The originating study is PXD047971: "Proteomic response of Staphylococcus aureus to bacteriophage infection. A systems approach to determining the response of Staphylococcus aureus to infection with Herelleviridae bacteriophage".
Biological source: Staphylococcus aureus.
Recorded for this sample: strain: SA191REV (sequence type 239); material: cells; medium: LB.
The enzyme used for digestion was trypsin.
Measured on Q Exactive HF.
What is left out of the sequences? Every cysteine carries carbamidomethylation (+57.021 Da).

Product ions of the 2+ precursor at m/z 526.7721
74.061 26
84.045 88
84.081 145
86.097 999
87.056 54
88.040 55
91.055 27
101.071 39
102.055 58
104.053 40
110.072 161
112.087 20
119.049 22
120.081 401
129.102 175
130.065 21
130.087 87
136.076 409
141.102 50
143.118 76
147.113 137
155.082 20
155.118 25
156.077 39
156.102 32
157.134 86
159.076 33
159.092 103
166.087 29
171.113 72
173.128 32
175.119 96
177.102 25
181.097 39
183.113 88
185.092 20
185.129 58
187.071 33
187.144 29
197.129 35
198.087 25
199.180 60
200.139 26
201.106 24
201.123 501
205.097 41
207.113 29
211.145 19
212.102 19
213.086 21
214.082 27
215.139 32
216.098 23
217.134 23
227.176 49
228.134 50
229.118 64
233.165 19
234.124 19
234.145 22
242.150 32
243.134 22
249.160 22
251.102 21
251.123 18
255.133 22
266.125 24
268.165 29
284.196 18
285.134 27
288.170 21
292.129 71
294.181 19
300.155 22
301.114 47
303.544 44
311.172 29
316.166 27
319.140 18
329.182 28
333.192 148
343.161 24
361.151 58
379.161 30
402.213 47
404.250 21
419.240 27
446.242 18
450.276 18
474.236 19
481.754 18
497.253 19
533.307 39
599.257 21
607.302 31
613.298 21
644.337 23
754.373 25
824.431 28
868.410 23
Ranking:
1) DLYQSIWK 0.80
Identified fragments: 84.045 is immonium Q-NH3; 84.081 is immonium K-NH3; 86.097 is immonium L/I; 88.040 is a1; 101.071 is immonium Q; 129.102 is y1-H2O; 130.087 is y1-NH3; 136.076 is immonium Y; 147.113 is y1; 159.092 is immonium W; 198.087 is int(QS-H2O); 201.123 is a2; 216.098 is int(QS); 229.118 is b2; 292.129 is int(YQ); 311.172 is int(QSI-H2O); 316.166 is y2-NH3; 329.182 is int(QSI); 333.192 is y2; 361.151 is int(YQS-H2O); 379.161 is int(YQS); 533.307 is y4; 644.337 is y5-NH3; 824.431 is y6